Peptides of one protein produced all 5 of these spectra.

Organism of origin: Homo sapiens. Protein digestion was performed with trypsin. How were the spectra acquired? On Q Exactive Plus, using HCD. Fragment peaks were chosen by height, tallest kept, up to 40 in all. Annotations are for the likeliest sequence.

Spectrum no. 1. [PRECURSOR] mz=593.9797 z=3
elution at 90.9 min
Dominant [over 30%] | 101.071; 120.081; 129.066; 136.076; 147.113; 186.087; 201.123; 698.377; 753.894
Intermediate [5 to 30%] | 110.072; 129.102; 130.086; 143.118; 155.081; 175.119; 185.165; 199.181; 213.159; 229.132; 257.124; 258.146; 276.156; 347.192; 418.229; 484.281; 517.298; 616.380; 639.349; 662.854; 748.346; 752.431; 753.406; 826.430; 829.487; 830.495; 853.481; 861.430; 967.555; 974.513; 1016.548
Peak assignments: y1+ 147.113, y2+ 276.156, y3+ 347.192, y4+ 418.229, y5+ 517.298, y8+ 830.495, y9+ 967.555, y9++ 484.281, y12++ 662.854, y13++ 698.377, y16++ 826.430, b2+ 129.066, b3+ 186.087, b4+ 257.124, y1-H2O+ 129.102, y1-NH3+ 130.086, y2-H2O+ 258.146, y14-H2O++ 753.406, y14-NH3++ 753.894, a2+ 101.071, a4+ 229.132, LV-CO internal 185.165, SL internal 201.123, LV internal 213.159, Imm-H 110.072
Likeliest peptide: GAGAQADLEHSLLVAAEK
Reliability: confident

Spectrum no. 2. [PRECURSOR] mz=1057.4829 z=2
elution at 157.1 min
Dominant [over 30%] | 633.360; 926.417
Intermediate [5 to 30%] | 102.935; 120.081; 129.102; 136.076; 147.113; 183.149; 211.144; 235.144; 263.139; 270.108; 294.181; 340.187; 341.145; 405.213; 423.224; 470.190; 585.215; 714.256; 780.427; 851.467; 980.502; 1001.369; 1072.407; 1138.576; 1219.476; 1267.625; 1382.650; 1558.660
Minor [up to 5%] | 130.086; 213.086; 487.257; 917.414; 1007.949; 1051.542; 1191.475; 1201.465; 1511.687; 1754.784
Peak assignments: y1+ 147.113, y2+ 294.181, y3+ 423.224, y5+ 633.360, y6+ 780.427, y7+ 851.467, y8+ 980.502, y9+ 1051.542, y10+ 1138.576, y11+ 1267.625, y12+ 1382.650, y13+ 1511.687, y16+ 1754.784, y17++ 926.417, y18++ 1007.949, b2+ 263.139, y1-H2O+ 129.102, y1-NH3+ 130.086, y3-H2O+ 405.213, y17-H2O++ 917.414, a2+ 235.144, PL-CO internal 183.149, PL internal 211.144, PN[Deamidated] internal 213.086, PN[Deamidated]G internal 270.108, PLE internal 340.187, PN[Deamidated]GA internal 341.145, PN[Deamidated]GAE internal 470.190, FPLE internal 487.257, PN[Deamidated]GAED internal 585.215, Imm-F 120.081, Imm-Y 136.076
Likeliest peptide: VYPN[Deamidated]GAEDESAEAFPLEFK
Reliability: probable

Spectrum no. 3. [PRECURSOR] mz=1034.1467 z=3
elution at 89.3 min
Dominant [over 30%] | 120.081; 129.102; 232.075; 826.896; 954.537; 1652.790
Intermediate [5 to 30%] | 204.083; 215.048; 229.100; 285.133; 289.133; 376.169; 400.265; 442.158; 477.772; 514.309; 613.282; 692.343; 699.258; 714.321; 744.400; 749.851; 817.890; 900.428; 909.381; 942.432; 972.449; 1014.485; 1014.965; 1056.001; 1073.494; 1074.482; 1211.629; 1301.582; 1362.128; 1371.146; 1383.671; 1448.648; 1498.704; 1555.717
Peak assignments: y3+ 400.265, y4+ 514.309, y6+ 744.400, y8+ 954.537, y8++ 477.772, y10+ 1211.629, y12+ 1383.671, y12++ 692.343, y13+ 1498.704, y13++ 749.851, y14+ 1555.717, y15+ 1652.790, y15++ 826.896, y16++ 900.428, y18++ 1014.485, y25++ 1371.146, b2+ 232.075, b9+ 972.449, b10+ 1073.494, b12+ 1301.582, b13+ 1448.648, y1-H2O+ 129.102, y15-H2O++ 817.890, y19-H2O++ 1056.001, y25-H2O++ 1362.128, a2+ 204.083, PM internal 229.100, C[Carbamidomethyl]K internal 289.133, PMF internal 376.169, PGN[Deamidated]GD internal 442.158, PDLSAE internal 613.282, Imm-F 120.081
Likeliest peptide: AC[Carbamidomethyl]KPDLSAETPMFPGN[Deamidated]GDEQPLTENPRK
Reliability: confident

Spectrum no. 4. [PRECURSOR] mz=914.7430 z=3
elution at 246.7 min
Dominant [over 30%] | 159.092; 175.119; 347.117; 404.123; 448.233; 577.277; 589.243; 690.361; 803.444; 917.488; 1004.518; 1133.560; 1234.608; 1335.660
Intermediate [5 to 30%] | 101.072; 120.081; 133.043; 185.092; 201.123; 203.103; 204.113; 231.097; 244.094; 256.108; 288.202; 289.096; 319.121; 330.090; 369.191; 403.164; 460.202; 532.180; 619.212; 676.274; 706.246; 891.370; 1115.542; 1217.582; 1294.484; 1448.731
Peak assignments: y1+ 175.119, y2+ 288.202, y3+ 448.233, y4+ 577.277, y5+ 690.361, y6+ 803.444, y7+ 917.488, y8+ 1004.518, y9+ 1133.560, y10+ 1234.608, y11+ 1335.660, y12+ 1448.731, b2+ 347.117, b3+ 460.202, b4+ 589.243, b5+ 676.274, b7+ 891.370, b10+ 1294.484, y9-H2O+ 1115.542, y10-NH3+ 1217.582, a2+ 319.121, TT-H2O internal 185.092, TT internal 203.103, TE internal 231.097, QD internal 244.094, QC[Carbamidomethyl] internal 289.096, C[Carbamidomethyl]LE internal 403.164, C[Carbamidomethyl]QD internal 404.123, QC[Carbamidomethyl]QD internal 532.180, Imm-Q 101.072, Imm-C(cam) 133.043, Imm-W 159.092
Likeliest peptide: WC[Carbamidomethyl]LESSQC[Carbamidomethyl]QDLTTESNLLEC[Carbamidomethyl]IR
Reliability: confident

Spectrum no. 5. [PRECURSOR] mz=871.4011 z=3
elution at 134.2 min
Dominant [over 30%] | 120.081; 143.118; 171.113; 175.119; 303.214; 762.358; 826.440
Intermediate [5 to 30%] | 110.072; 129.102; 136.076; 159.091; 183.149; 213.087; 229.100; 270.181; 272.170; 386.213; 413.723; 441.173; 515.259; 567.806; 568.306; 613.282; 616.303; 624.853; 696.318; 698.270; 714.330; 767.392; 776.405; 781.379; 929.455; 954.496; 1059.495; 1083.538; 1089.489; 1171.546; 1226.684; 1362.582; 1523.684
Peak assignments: y1+ 175.119, y2+ 272.170, y3+ 386.213, y4+ 515.259, y5+ 616.303, y7+ 826.440, y7++ 413.723, y8+ 954.496, y9+ 1083.538, y14++ 762.358, b2+ 213.087, b6+ 613.282, b7+ 714.330, b10+ 1089.489, b7-H2O+ 696.318, PM internal 229.100, PGNGD internal 441.173, Imm-F 120.081
Likeliest peptide: PDLSAETPMFPGNGDEQPLTENPR
Reliability: confident

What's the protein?
Pro-opiomelanocortin (POMC, P01189).

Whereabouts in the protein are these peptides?
WCLESSQCQDLTTESNLLECIR (27-48), ACKPDLSAETPMFPGNGDEQPLTENPRK (49-76), PDLSAETPMFPGNGDEQPLTENPR (52-75), VYPNGAEDESAEAFPLEFK (159-177), GAGAQADLEHSLLVAAEK (198-215).

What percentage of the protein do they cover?
They account for 87 of the protein's 267 residues (33%).